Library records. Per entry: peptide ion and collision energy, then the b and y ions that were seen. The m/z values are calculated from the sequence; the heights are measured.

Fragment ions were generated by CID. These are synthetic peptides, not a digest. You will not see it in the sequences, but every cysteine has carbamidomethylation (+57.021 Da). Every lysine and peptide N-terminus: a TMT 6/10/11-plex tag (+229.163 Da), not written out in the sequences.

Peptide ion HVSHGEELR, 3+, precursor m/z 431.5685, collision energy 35
175.119[50] (y1),
233.652[20] (b2 2+),
277.168[130] (b3 2+),
288.203[639] (y2),
345.698[260] (b4 2+),
367.229[240] (b1),
370.688[759] (y6 2+),
374.209[150] (b5 2+),
414.204[240] (y7 2+),
417.246[100] (y3),
438.730[150] (b6 2+),
463.738[50] (y8 2+),
466.298[370] (b2),
503.251[999] (b7 2+),
546.288[140] (y4),
553.330[480] (b3),
559.793[70] (b8 2+),
603.310[929] (y5),
690.388[20] (b4),
740.369[100] (y6),
827.401[20] (y7)

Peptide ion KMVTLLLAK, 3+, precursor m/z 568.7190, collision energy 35
280.702[30] (y3 2+),
294.218[40] (b1 2+),
359.738[100] (b2 2+),
376.276[270] (y1),
409.272[200] (b3 2+),
447.313[490] (y2),
459.796[589] (b4 2+),
493.844[80] (y7 2+),
516.338[999] (b5 2+),
559.364[130] (y8 2+),
560.397[430] (y3),
572.880[370] (b6 2+),
587.428[10] (b1),
629.422[509] (b7 2+),
664.941[150] (b8 2+),
673.481[250] (y4),
718.469[10] (b2),
786.565[80] (y5),
817.537[10] (b3),
887.613[90] (y6),
918.585[30] (b4),
986.681[20] (y7),
1031.669[20] (b5),
1117.722[10] (y8),
1144.753[20] (b6)

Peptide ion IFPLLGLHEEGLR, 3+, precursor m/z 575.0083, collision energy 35
175.119[40] (y1),
288.203[10] (y2),
343.254[50] (b1),
345.224[200] (y3),
370.688[999] (y6 2+),
427.230[160] (y7 2+),
455.741[430] (y8 2+),
474.267[350] (y4),
490.323[430] (b2),
512.283[290] (y9 2+),
560.858[519] (b8 2+),
587.375[20] (b3),
603.310[779] (y5),
617.351[70] (y11 2+),
625.379[310] (b9 2+),
689.900[330] (b10 2+),
690.885[100] (y12 2+),
700.460[769] (b4),
718.411[250] (b11 2+),
740.369[889] (y6),
774.953[150] (b12 2+),
813.544[220] (b5),
853.453[90] (y7),
870.565[529] (b6),
910.474[390] (y8),
983.649[430] (b7),
1023.558[100] (y9),
1233.695[10] (y11)

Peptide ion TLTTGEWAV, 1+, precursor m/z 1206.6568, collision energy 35
444.302[70] (b2),
545.350[110] (b3),
646.397[110] (b4),
703.419[120] (b5),
832.461[819] (b6),
876.446[10] (y8),
1018.541[839] (b7),
1089.578[999] (b8)

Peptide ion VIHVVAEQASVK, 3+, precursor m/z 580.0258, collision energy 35
290.194[55] (b3 2+),
339.729[111] (b4 2+),
376.276[611] (y1),
389.263[166] (b5 2+),
424.781[166] (b6 2+),
442.323[55] (b2),
475.344[333] (y2),
489.303[444] (b7 2+),
553.332[999] (b8 2+),
562.376[555] (y3),
588.851[611] (b9 2+),
632.367[278] (b10 2+),
633.413[444] (y4),
678.450[55] (b4),
681.901[166] (b11 2+),
761.472[111] (y5),
777.518[111] (b5)

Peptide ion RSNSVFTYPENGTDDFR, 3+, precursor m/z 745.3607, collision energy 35
322.187[304] (y2),
387.227[87] (b5 2+),
437.214[43] (y3),
473.303[43] (b2),
511.285[217] (b7 2+),
525.728[174] (y9 2+),
592.817[391] (b8 2+),
607.260[43] (y10 2+),
641.343[43] (b9 2+),
657.784[43] (y11 2+),
674.378[43] (b4),
705.864[217] (b10 2+),
710.310[565] (y6),
731.318[348] (y12 2+),
762.886[43] (b11 2+),
773.447[87] (b5),
780.852[43] (y13 2+),
824.353[87] (y7),
899.434[130] (b14 2+),
920.515[43] (b6),
953.396[43] (y8),
956.947[999] (b15 2+),
1021.563[43] (b7),
1030.482[87] (b16 2+),
1050.449[348] (y9),
1184.626[130] (b8)

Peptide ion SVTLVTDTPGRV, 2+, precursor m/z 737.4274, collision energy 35
416.271[40] (b2),
428.262[50] (y4),
517.318[50] (b3),
529.309[749] (y5),
579.330[10] (y11 2+),
630.402[160] (b4),
644.336[20] (y6),
678.888[150] (b11 2+),
745.384[30] (y7),
830.518[50] (b6),
844.452[70] (y8),
945.545[999] (b7),
957.536[40] (y9),
1046.593[110] (b8),
1058.584[40] (y10)

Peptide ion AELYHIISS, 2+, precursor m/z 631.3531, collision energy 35
422.232[759] (b5 2+),
478.774[999] (b6 2+),
535.316[699] (b7 2+),
543.334[10] (b3),
556.309[20] (y5),
578.832[390] (b8 2+),
706.397[120] (b4),
843.456[100] (b5),
956.540[50] (b6)

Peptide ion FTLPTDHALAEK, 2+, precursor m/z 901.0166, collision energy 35
376.276[240] (y1),
377.239[220] (b1),
449.271[20] (y6 2+),
478.286[440] (b2),
505.318[160] (y2),
506.785[30] (y7 2+),
521.282[10] (b7 2+),
557.309[30] (y8 2+),
576.355[280] (y3),
591.370[500] (b3),
605.835[70] (y9 2+),
613.343[10] (b9 2+),
648.861[20] (b10 2+),
662.377[10] (y10 2+),
688.423[40] (b4),
689.440[300] (y4),
712.901[40] (y11 2+),
760.477[210] (y5),
789.471[60] (b5),
904.498[80] (b6),
1012.562[60] (y7),
1041.557[120] (b7),
1112.594[100] (b8),
1113.610[70] (y8),
1210.663[999] (y9),
1225.678[100] (b9),
1296.715[80] (b10),
1323.747[100] (y10),
1424.795[140] (y11),
1425.758[160] (b11)